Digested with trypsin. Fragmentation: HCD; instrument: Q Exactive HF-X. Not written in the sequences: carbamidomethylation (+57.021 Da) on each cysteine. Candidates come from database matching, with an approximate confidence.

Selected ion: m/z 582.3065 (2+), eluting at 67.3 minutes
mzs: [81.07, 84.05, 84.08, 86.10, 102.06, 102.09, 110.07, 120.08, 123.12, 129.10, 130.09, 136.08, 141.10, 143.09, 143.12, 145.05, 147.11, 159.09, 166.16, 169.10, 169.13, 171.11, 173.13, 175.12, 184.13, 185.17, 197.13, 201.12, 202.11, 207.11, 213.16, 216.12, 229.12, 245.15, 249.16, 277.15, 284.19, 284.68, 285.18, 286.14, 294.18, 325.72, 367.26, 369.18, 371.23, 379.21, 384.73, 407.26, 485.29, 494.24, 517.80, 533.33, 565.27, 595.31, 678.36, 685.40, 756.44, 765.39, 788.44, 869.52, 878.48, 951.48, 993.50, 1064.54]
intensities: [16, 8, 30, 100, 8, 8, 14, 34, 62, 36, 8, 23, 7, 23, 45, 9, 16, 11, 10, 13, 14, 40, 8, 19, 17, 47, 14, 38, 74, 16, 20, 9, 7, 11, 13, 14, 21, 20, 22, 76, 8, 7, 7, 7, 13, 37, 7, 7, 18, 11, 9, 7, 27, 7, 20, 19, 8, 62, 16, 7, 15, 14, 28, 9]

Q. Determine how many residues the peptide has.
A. It has 11 residues.

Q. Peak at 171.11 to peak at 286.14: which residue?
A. It works out to 115.03, which fits aspartate (D) (residue mass 115.03).

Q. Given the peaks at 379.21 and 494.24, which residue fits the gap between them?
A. The difference is 115.03, which corresponds to aspartate (D), residue mass 115.03.

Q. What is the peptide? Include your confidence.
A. VADISLADFGR
Est. probability: 99%

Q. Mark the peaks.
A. imm L/I at 86.10 | imm F at 120.08 | a2 at 143.12 | b2 at 171.11 | y1 at 175.12 | b3 at 286.14 | y3 at 379.21 | y4 at 494.24 | y5 at 565.27 | y6 at 678.36 | y7 at 765.39 | y8 at 878.48 | y9 at 993.50 | y10 at 1064.54

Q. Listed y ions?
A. y1, y3, y4, y5, y6, y7, y8, y9 and y10.

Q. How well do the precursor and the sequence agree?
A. By calculation the m/z is 582.3064, which means an error of +0.2 ppm.

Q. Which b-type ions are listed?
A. b2 and b3.